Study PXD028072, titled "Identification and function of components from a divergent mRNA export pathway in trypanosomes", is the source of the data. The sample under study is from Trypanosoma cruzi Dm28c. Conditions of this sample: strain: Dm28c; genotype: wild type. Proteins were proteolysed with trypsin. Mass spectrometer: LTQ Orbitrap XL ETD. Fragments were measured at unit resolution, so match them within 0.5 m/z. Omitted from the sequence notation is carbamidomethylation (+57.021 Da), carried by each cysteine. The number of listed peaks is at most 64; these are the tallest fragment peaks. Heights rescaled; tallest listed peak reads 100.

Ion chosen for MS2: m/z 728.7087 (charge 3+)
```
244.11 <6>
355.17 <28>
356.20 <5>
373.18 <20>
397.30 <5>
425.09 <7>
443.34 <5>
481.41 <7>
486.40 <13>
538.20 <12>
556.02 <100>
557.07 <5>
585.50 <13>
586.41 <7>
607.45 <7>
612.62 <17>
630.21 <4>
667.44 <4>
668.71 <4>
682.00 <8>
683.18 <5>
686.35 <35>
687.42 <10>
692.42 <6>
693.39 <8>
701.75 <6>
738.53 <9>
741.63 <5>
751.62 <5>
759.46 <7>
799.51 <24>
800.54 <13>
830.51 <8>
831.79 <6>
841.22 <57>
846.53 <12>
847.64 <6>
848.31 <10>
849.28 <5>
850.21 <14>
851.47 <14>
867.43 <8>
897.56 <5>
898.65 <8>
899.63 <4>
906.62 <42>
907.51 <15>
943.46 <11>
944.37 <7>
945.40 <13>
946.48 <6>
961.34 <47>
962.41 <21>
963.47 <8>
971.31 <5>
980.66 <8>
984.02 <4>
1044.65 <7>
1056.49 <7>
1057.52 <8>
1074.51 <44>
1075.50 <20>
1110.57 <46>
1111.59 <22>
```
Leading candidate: SMQNEEEILPDVITVLEPK
Chance of being right: 99%
Modifications: none | Molecular formula: C95H158N22O34S | Error: +0.5 ppm | Observed mass: 2183.104 Da | Residues the ladder does not order: S1-E7, P10-D11, P18-K19
Peaks accounted for: 244.11 [y2+], 355.17 [y3-H2O+], 373.18 [y3+], 486.40 [y4+], 538.20 [b9++], 556.02 [y10++], 585.50 [y5+], 612.62 [y11++], 686.35 [y6+], 687.42 [y6+ isotope], 693.39 [b12++], 799.51 [y7+], 841.22 [b15-H2O++], 848.31 [b7+], 849.28 [b7+ isotope], 850.21 [b15++], 898.65 [y8+], 899.63 [y8+ isotope], 906.62 [b16++], 943.46 [b8-H2O+], 961.34 [b8+], 962.41 [b8+ isotope], 1056.49 [b9-H2O+], 1074.51 [b9+], 1075.50 [b9+ isotope], 1110.57 [y10+], 1111.59 [y10+ isotope]